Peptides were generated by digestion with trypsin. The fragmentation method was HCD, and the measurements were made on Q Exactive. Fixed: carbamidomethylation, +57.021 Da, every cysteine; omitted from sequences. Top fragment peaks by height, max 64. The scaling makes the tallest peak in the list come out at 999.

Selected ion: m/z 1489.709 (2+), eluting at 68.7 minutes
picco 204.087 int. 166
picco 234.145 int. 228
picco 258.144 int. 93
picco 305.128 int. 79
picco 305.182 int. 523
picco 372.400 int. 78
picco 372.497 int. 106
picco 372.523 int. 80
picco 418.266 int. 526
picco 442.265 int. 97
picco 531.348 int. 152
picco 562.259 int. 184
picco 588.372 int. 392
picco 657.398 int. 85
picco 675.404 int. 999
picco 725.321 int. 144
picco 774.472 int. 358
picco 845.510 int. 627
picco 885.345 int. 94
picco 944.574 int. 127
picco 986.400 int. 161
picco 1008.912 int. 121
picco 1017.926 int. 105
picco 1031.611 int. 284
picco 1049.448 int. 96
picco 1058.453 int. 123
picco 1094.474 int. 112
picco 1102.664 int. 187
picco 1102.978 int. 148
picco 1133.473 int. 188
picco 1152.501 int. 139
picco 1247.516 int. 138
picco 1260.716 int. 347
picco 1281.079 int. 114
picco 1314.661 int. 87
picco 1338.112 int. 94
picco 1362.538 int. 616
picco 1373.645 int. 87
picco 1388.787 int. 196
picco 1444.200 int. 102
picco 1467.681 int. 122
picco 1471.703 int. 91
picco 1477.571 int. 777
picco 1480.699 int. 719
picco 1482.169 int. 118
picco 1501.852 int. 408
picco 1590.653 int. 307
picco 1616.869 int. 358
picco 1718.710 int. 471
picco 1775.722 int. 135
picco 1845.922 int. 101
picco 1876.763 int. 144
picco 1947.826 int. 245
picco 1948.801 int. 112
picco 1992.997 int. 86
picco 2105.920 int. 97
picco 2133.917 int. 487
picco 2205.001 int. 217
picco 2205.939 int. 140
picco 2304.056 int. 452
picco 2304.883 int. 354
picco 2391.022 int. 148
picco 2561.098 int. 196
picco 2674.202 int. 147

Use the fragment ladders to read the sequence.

Taking the precursor at m/z 1489.709 with its charge of 2+, we get a neutral mass of 2977.403 Da.

y series read C-terminus first; origin at water plus a proton (19.018):
y2 234.145: +215.127 = a mass that would fit K + S
y3 305.182: +71.037 = A
y4 418.266: +113.084 = L/I
y5 531.348: +113.082 = L/I
y6 588.372: +57.024 = G
y7 675.404: +87.032 = S
y8 774.472: +99.068 = V
y9 845.510: +71.038 = A
y10 944.574: +99.064 = V
y11 1031.611: +87.037 = S
y12 1102.664: +71.053 = A
y14 1260.716: +158.052 = a mass that would fit A + S, or G + T
y15 1388.787: +128.071 = Q
y16 1501.852: +113.065 = L/I
y17 1616.869: +115.017 = D
y19 1845.922: +229.053 = a mass that would fit D + N
y20 1992.997: +147.075 = F
From the final y ion to the whole peptide (MH+): 985.41 = a gap, not read here

With a proton (1.007) as the starting point, the b ladder from the N-terminus reads:
b ion 562.259: +561.252 = a gap, not read here
b ion 725.321: +163.062 = Y
b ion 885.345: +160.024 = C(+57.02)
b ion 986.400: +101.055 = T
b ion 1133.473: +147.073 = F
b ion 1247.516: +114.043 = N
b ion 1362.538: +115.022 = D
b ion 1477.571: +115.033 = D
b ion 1590.653: +113.082 = L/I
b ion 1718.710: +128.057 = Q
b ion 1775.722: +57.012 = G
b ion 1876.763: +101.041 = T
b ion 2133.917: +257.154 = a mass that would fit E + K, or R + T

Together the steps give (561.252 Da)YCTFNDDLQGTASVAVSGLLA(215.127 Da), with each open stretch written as its mass. Read L as L or I.

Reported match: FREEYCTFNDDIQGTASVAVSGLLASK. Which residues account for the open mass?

561.252 Da is FREE, whose residues add up to 561.255.
215.127 Da is SK, whose residues add up to 215.127.
Total: 2977.413 Da calculated, 2977.403 Da from the precursor.

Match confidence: 99%
Marked peaks:
234.145: y2
305.182: y3
418.266: y4
531.348: y5
588.372: y6
675.404: y7
774.472: y8
845.510: y9
944.574: y10
1031.611: y11
1102.664: y12
1260.716: y14
1388.787: y15
1501.852: y16
1616.869: y17
1845.922: y19
1992.997: y20
1338.112: y25++
562.259: b4
725.321: b5
885.345: b6
986.400: b7
1133.473: b8
1247.516: b9
1362.538: b10
1477.571: b11
1590.653: b12
1718.710: b13
1775.722: b14
1876.763: b15
1947.826: b16
1017.926: b17++
2133.917: b18
1102.978: b19++
2304.056: b20
1152.501: b20++
2391.022: b21
1281.079: b23++
2674.202: b24
657.398: y7-H2O
1008.912: b17-H2O++
1058.453: b18-H2O++
1094.474: b19-NH3++
2105.920: a18
1480.699: precursor-H2O++
258.144: internal ASV